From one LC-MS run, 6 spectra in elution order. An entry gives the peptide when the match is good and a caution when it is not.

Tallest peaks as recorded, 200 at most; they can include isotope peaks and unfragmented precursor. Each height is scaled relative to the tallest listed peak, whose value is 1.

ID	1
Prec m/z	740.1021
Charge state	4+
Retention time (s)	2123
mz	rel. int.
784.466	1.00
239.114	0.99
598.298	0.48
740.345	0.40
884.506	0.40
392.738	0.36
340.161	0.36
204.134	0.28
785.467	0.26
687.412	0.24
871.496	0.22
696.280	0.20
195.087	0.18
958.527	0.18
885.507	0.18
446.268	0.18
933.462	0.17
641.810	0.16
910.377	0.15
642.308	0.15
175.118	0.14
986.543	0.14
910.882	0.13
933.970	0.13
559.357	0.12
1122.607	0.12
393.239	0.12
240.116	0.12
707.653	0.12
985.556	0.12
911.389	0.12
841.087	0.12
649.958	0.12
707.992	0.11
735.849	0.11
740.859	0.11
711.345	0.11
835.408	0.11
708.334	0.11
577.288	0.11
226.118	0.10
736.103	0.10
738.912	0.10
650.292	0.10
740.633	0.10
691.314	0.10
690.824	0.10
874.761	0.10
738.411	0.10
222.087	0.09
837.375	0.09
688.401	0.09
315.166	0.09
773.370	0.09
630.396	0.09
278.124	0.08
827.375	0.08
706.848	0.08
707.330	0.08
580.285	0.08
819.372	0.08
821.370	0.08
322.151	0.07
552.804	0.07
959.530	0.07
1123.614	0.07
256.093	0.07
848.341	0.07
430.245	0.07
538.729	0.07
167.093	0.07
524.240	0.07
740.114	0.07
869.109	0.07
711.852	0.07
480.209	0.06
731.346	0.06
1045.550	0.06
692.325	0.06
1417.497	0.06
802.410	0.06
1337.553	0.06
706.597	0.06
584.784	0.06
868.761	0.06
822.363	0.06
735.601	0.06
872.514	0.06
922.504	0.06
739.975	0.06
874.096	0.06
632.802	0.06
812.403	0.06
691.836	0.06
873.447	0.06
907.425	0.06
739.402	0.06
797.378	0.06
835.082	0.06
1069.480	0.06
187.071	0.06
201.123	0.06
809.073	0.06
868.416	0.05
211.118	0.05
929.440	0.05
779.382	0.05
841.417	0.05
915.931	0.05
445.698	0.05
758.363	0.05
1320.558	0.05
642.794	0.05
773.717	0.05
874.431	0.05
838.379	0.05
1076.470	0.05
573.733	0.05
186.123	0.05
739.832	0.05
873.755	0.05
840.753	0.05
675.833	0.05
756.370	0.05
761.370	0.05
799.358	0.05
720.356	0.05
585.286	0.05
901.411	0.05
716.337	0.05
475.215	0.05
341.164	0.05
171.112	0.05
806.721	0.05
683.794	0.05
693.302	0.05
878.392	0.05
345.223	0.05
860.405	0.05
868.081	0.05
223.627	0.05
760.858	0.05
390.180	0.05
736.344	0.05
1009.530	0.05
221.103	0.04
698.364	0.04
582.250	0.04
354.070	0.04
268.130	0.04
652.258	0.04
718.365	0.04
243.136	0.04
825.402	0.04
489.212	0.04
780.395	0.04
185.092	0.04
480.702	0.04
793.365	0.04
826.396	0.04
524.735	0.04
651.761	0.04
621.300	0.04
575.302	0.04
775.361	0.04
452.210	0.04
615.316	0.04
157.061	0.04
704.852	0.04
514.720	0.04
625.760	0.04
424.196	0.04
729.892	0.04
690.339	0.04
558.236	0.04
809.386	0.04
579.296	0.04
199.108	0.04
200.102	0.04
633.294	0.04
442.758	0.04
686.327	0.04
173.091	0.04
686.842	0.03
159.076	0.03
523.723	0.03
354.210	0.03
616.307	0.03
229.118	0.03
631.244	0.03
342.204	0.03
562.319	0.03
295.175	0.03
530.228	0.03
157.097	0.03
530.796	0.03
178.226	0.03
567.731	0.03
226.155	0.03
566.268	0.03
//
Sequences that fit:
  THTPSPTS(ph)PKSNS(ph)PQKHTPVLELEGK (prob. 0.45)
  THTPSPTS(ph)PKS(ph)NSPQKHTPVLELEGK (prob. 0.10)
  THTPSPTSPKS(ph)NS(ph)PQKHTPVLELEGK (prob. 0.05)
  THTPS(ph)PTSPKSNS(ph)PQKHTPVLELEGK (prob. 0.05)
  anything else (prob. 0.35)
Marked peaks (best match): 167.093 -> y3++ | 186.123 -> y2-H2O | 204.134 -> y2 | 211.118 -> a2 | 221.103 -> b2-H2O | 239.114 -> b2 | 240.116 -> b2 13C | 315.166 -> y3-H2O | 322.151 -> b3-H2O | 340.161 -> b3 | 341.164 -> b3 13C | 342.204 -> int(VLE) | 354.210 -> int(PQK) | 442.758 -> y8++ | 446.268 -> y4 | 524.240 -> b5 | 552.804 -> y10-H2O++ | 575.302 -> y5 | 621.300 -> b6 | 688.401 -> y6 | 690.339 -> y18+++ | 729.892 -> y13-NH3++ | 735.601 -> parent-H2O++++ | 735.849 -> parent-NH3++++ | 736.103 -> parent-NH3++++ 13C | 738.411 -> y13++ | 738.912 -> y13++ 13C | 873.447 -> y16-H3PO4++ | 884.506 -> y8 | 885.507 -> y8 13C | 985.556 -> y9 | 1122.607 -> y10 | 1123.614 -> y10 13C

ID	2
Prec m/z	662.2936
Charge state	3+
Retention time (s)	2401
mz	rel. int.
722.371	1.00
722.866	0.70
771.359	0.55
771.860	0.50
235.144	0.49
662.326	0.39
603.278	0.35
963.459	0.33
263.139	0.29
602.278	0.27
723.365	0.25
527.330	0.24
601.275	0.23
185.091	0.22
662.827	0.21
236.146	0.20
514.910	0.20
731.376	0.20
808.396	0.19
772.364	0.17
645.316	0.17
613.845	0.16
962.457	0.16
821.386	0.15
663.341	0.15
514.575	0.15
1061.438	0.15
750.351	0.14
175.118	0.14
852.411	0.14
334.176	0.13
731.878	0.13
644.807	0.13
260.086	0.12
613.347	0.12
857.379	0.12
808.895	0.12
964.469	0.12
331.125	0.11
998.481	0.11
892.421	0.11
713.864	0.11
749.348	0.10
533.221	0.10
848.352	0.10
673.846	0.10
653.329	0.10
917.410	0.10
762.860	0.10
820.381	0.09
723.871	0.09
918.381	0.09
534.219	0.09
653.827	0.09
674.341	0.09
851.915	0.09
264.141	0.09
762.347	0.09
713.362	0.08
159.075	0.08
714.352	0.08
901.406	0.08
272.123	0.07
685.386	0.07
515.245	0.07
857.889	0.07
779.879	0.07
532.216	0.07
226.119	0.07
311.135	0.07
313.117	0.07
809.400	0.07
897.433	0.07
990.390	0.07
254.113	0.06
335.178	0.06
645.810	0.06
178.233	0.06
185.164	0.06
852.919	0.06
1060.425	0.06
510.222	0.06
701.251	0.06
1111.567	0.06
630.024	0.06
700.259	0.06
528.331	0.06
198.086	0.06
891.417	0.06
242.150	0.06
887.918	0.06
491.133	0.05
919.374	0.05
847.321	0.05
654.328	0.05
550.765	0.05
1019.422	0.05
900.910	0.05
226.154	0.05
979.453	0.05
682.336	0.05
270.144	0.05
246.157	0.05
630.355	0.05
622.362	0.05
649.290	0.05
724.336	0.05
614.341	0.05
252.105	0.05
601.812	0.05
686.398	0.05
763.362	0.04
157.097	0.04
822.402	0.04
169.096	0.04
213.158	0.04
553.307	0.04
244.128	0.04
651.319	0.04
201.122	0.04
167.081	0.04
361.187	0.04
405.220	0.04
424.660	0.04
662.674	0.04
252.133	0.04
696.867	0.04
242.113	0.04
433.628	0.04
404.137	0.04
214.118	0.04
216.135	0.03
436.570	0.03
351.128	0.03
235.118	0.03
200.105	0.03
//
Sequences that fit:
  (ac)-AASGDPGSAESYRS(ph)PLAAR (prob. 0.80)
  (ac)-AASGDPGSAES(ph)YRSPLAAR (prob. 0.10)
Marked peaks (best match): 157.097 -> a2 | 167.081 -> b2-H2O | 175.118 -> y1 | 185.091 -> b2 | 242.113 -> int(PGS) | 244.128 -> a3 | 246.157 -> y2 | 254.113 -> b3-H2O | 260.086 -> int(SGD) | 272.123 -> b3 | 311.135 -> b4-H2O | 331.125 -> int(ASGD) | 527.330 -> y5 | 528.331 -> y5 13C | 550.765 -> y9++ | 601.812 -> y11-H3PO4++ | 673.846 -> y13-H3PO4++ | 722.371 -> y14-H3PO4++ | 722.866 -> y14-H3PO4++ 13C | 723.365 -> y14-H3PO4++ 13C2 | 723.871 -> y14-H3PO4++ 13C3 | 762.347 -> y14-H2O++ | 771.359 -> y14++ | 771.860 -> y14++ 13C | 772.364 -> y14++ 13C2 | 779.879 -> y15-H3PO4++ | 808.396 -> y16-H3PO4++ | 808.895 -> y16-H3PO4++ 13C | 809.400 -> y16-H3PO4++ 13C2 | 821.386 -> b17-H3PO4++ | 851.915 -> y17-H3PO4++ | 852.411 -> y17-H3PO4++ 13C | 852.919 -> y17-H3PO4++ 13C2 | 857.379 -> y16++ | 900.910 -> y17++ | 901.406 -> y17++ 13C

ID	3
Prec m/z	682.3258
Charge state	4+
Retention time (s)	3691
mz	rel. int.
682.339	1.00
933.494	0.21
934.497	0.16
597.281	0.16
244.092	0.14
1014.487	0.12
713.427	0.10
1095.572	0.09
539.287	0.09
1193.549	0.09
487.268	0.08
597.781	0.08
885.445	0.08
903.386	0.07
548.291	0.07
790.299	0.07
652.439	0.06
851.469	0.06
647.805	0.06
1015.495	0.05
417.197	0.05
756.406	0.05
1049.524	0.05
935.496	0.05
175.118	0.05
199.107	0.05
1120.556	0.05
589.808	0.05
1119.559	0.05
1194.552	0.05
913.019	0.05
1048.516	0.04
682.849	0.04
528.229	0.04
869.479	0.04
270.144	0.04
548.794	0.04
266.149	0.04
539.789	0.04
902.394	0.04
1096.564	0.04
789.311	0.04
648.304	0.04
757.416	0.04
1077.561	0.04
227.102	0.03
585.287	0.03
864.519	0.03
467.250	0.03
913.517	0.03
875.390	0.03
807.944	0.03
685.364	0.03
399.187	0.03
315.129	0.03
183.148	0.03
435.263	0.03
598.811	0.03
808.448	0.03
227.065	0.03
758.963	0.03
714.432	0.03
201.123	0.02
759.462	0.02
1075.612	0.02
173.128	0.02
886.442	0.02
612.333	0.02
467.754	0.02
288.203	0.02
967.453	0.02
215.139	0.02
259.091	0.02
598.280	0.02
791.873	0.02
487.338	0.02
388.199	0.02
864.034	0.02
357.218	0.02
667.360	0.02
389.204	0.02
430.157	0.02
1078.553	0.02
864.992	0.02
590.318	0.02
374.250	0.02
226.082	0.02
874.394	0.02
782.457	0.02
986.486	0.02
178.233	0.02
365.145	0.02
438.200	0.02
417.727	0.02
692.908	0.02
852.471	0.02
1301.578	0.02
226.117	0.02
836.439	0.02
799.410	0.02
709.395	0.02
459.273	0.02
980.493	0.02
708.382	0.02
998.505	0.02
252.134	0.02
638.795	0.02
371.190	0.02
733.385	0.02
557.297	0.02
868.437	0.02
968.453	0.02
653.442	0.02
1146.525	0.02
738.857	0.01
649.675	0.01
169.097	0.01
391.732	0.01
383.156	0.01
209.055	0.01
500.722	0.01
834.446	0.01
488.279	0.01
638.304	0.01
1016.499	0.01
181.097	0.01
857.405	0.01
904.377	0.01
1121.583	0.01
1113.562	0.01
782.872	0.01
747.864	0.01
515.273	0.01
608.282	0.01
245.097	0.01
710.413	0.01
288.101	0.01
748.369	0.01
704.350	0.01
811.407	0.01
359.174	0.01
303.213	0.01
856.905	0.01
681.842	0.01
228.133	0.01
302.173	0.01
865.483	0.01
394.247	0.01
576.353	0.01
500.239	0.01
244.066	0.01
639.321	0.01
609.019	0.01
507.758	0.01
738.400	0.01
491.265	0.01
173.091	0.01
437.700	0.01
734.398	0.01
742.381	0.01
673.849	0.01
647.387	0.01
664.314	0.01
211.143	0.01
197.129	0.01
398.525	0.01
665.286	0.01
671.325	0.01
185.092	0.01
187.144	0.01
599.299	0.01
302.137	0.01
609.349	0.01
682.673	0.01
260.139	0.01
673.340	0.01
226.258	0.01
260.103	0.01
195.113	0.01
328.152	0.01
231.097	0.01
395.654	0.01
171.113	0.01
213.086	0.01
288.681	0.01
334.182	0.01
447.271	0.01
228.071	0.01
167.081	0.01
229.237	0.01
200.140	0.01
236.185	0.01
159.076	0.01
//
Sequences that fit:
  KMQVPTAEEMSSLTPESS(ph)PELAKR (prob. 0.95)
Calculated mass: 2725.2704 Da
Matched intensity: 31%
Bonds covered: 17 of 23
Marked peaks: 175.118 -> y1 | 252.134 -> int(PTA-H2O) | 260.139 -> b2 | 270.144 -> int(PTA) | 303.213 -> y2 | 328.152 -> int(TPE) | 334.182 -> b6-H2O++ | 357.218 -> y6++ | 359.174 -> int(MQV) | 374.250 -> y3 | 388.199 -> b3 | 389.204 -> int(SSLT) | 391.732 -> y7-H3PO4++ | 398.525 -> y10+++ | 399.187 -> int(PTAE) | 459.273 -> a4 | 487.268 -> b4 | 487.338 -> y4 | 528.229 -> int(PTAEE) | 548.291 -> y10-H3PO4++ | 548.794 -> y10-H3PO4++ 13C | 597.281 -> y10++ | 597.781 -> y10++ 13C | 598.280 -> y10++ 13C2 | 598.811 -> y11-H3PO4++ | 638.795 -> y11-H2O++ | 647.805 -> y11++ | 648.304 -> y11++ 13C | 667.360 -> b6-H2O | 685.364 -> b6 | 704.350 -> y12++ | 713.427 -> y6 | 714.432 -> y6 13C | 738.400 -> b7-H2O | 738.857 -> y13-H2O++ | 742.381 -> y14-H3PO4++ | 747.864 -> y13++ | 748.369 -> y13++ 13C | 756.406 -> b7 | 757.416 -> b7 13C | 782.457 -> y7-H3PO4 | 782.872 -> y14-NH3++ | 856.905 -> y15++ | 857.405 -> y15++ 13C | 869.479 -> y8-H3PO4 | 885.445 -> b8 | 886.442 -> b8 13C | 967.453 -> y8 | 968.453 -> y8 13C | 1014.487 -> b9 | 1015.495 -> b9 13C | 1016.499 -> b9 13C2 | 1095.572 -> y10-H3PO4 | 1193.549 -> y10 | 1194.552 -> y10 13C | 1301.578 -> b12-H2O
Further peaks fit a co-eluting peptide: DQADPQC(cam)LFLR, 2+, precursor 681.83. Ions: 244.092 -> b2 | 288.203 -> y2 | 315.129 -> b3 | 430.157 -> b4 | 708.382 -> y5 | 836.439 -> y6 | 933.494 -> y7 | 1048.516 -> y8 | 1119.559 -> y9

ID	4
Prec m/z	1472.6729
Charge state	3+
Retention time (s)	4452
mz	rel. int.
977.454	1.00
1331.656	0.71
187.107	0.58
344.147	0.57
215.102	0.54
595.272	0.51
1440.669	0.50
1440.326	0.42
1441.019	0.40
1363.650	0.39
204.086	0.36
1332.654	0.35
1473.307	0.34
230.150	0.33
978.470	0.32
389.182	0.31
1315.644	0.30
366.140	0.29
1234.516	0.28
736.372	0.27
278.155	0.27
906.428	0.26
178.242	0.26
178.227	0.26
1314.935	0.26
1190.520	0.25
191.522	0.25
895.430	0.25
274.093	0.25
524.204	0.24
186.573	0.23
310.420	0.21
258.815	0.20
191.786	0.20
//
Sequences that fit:
  DVEMGNS(ph)VIEENEMKKPYQLIAQDNEPEKPVADSETKM (prob. 0.55)
  anything else (prob. 0.45)
Marked peaks: 187.107 -> a2 | 215.102 -> b2 | 278.155 -> y2 | 344.147 -> b3 | 389.182 -> int(PYQ) | 595.272 -> y5 | 977.454 -> y9 | 1331.656 -> y12 | 1332.654 -> y12 13C

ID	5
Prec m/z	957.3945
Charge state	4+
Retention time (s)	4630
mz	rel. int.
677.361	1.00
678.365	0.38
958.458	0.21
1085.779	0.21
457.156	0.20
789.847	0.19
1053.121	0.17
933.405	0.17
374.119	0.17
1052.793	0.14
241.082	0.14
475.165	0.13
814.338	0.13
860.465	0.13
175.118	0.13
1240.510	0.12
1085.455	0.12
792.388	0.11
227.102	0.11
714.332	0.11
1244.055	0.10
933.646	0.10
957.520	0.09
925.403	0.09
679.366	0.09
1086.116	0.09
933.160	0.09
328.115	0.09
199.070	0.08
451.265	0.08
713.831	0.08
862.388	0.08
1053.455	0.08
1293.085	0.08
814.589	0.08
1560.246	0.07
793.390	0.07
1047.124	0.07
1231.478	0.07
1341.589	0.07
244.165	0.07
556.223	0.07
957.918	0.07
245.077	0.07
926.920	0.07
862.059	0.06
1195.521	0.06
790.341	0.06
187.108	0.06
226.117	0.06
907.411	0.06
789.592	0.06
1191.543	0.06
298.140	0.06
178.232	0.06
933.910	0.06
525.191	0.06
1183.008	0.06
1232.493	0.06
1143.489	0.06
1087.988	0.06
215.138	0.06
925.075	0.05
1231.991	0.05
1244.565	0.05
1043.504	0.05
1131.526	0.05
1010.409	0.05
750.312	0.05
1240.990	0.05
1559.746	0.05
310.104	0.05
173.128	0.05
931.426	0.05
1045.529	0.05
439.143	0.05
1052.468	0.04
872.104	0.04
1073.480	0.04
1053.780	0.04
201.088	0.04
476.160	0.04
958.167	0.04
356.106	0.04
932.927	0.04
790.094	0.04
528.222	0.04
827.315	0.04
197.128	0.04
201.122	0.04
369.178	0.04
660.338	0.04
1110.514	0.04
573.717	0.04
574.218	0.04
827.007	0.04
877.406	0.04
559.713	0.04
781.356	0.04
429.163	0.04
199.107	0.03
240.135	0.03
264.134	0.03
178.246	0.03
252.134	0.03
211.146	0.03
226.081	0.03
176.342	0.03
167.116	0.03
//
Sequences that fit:
  S(ph)EDTVPEAAS(ph)PPPSQGQHYFDRFSEDDPEYLR (prob. 0.35)
  S(ph)EDT(ph)VPEAASPPPSQGQHYFDRFSEDDPEYLR (prob. 0.10)
  SEDT(ph)VPEAAS(ph)PPPSQGQHYFDRFSEDDPEYLR (prob. 0.05)
  anything else (prob. 0.50)
Marked peaks (best match): 175.118 -> y1 | 199.070 -> b2-H3PO4 | 298.140 -> int(PEA) | 328.115 -> int(DDP) | 369.178 -> int(PEAA) | 451.265 -> y3 | 457.156 -> int(EDDP) | 660.338 -> y5-NH3 | 677.361 -> y5 | 678.365 -> y5 13C | 679.366 -> y5 13C2 | 713.831 -> y11++ | 714.332 -> y11++ 13C | 792.388 -> y6 | 793.390 -> y6 13C | 907.411 -> y7

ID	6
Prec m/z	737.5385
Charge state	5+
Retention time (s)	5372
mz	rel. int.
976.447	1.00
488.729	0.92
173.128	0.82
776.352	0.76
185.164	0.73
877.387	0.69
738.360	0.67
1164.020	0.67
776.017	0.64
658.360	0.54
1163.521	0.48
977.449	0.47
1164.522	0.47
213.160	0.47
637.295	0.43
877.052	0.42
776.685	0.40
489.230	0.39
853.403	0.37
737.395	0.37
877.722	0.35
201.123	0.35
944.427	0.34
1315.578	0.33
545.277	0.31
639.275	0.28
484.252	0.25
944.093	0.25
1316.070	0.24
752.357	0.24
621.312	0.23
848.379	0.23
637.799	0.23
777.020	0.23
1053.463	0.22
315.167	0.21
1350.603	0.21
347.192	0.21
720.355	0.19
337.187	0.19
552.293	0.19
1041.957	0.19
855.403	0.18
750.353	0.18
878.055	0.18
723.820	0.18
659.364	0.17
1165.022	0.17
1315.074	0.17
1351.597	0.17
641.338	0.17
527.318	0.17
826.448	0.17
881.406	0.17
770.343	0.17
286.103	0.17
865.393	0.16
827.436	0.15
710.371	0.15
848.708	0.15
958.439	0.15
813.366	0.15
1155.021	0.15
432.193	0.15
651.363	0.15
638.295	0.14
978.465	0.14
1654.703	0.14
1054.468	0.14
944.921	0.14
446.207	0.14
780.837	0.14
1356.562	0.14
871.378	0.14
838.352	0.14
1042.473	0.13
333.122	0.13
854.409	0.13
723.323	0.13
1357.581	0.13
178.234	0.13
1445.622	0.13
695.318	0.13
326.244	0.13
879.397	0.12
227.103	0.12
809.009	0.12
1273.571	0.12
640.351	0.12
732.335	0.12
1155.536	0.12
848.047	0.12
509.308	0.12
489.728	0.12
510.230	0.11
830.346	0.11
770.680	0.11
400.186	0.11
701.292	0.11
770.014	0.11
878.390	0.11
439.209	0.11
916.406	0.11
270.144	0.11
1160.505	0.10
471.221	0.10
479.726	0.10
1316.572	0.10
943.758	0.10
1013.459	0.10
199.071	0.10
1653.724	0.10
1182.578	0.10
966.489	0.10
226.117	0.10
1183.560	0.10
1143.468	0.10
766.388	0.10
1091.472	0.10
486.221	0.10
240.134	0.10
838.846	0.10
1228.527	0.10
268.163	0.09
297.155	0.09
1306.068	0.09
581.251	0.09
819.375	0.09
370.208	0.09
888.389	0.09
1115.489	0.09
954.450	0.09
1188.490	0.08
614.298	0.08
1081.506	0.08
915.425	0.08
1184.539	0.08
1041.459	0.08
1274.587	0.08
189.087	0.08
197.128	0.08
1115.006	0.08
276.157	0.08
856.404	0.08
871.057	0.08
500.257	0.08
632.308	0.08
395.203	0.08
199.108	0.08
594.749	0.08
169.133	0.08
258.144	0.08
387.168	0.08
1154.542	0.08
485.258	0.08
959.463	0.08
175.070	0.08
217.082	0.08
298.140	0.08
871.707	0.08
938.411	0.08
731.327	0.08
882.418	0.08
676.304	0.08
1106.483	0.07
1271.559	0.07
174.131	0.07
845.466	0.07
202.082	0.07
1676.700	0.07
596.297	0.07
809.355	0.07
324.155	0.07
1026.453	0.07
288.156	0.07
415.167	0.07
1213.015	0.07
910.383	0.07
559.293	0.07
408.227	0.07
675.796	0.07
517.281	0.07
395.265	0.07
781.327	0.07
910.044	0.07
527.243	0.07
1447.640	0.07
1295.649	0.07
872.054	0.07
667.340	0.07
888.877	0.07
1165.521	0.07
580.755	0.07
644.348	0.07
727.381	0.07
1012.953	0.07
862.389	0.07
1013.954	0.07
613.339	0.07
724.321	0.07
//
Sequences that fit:
  VILSNMVSISSEPFGHLVDDGDIS(ph)DPEEHHAEK (prob. 0.99)
Calculated mass: 3682.6498 Da
Matched intensity: 47%
Bonds covered: 12 of 32
Marked peaks: 173.128 -> int(LS-CO) | 174.131 -> int(LS-CO) 13C | 175.070 -> int(SS) | 185.164 -> a2 | 189.087 -> int(SE-CO) | 199.071 -> int(SE-H2O) | 199.108 -> int(EP-CO) | 201.123 -> int(LS) | 202.082 -> int(SN) | 213.160 -> b2 | 217.082 -> int(SE) | 227.103 -> int(EP) | 258.144 -> y2-H2O | 270.144 -> int(SIS-H2O) | 276.157 -> y2 | 288.156 -> int(SIS) | 297.155 -> int(LSN-H2O) | 315.167 -> int(LSN) | 326.244 -> b3 | 333.122 -> int(SNM) | 347.192 -> y3 | 395.265 -> b4-H2O | 432.193 -> int(SNMV) | 439.209 -> int(PFGH) | 446.207 -> int(LSNM) | 479.726 -> y8-H2O++ | 484.252 -> y4 | 485.258 -> y4 13C | 488.729 -> y8++ | 489.230 -> y8++ 13C | 489.728 -> y8++ 13C2 | 509.308 -> b5-H2O | 527.318 -> b5 | 552.293 -> int(PFGHL) | 580.755 -> y10-H3PO4++ | 621.312 -> y5 | 637.295 -> y11-H3PO4++ | 637.799 -> y11-H3PO4++ 13C | 638.295 -> y11-H3PO4++ 13C2 | 640.351 -> b6-H2O | 641.338 -> b6-NH3 | 651.363 -> int(PFGHLV) | 658.360 -> b6 | 659.364 -> b6 13C | 723.323 -> y13-H3PO4++ | 723.820 -> y13-H3PO4++ 13C | 724.321 -> y13-H3PO4++ 13C2 | 750.353 -> y6 | 780.837 -> y14-H3PO4++ | 826.448 -> b8-H2O | 827.436 -> b8-NH3 | 838.352 -> y15-H3PO4++ | 838.846 -> y15-H3PO4++ 13C | 879.397 -> y7 | 958.439 -> y8-H2O | 976.447 -> y8 | 977.449 -> y8 13C | 1012.953 -> y18-H3PO4++ | 1013.459 -> y18-H3PO4++ 13C | 1013.954 -> y18-H3PO4++ 13C2 | 1041.459 -> y19-H3PO4++ | 1041.957 -> y19-H3PO4++ 13C | 1091.472 -> y9 | 1115.006 -> y20-H3PO4++ | 1160.505 -> y10-H3PO4 | 1163.521 -> y21-H3PO4++ | 1164.020 -> y21-H3PO4++ 13C | 1164.522 -> y21-H3PO4++ 13C2 | 1165.022 -> y21-H3PO4++ 13C3 | 1271.559 -> y23-H3PO4++ | 1273.571 -> y11-H3PO4 | 1315.074 -> y24-H3PO4++ | 1315.578 -> y24-H3PO4++ 13C | 1316.070 -> y24-H3PO4++ 13C2 | 1316.572 -> y24-H3PO4++ 13C3 | 1445.622 -> y13-H3PO4

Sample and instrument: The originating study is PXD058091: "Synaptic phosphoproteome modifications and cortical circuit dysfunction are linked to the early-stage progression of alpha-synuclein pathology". The sample was taken from Mus musculus. Conditions of this sample: strain: C57; material: sensorimotor cortex homogenate; treatment: alpha-synuclein preformed fibrils; time: 3 months post-injection; extract: phosphopeptide enrichment (PolyMAC). The peptides come from proteins digested with trypsin. Note that the data were acquired on Orbitrap Fusion Lumos with HCD fragmentation.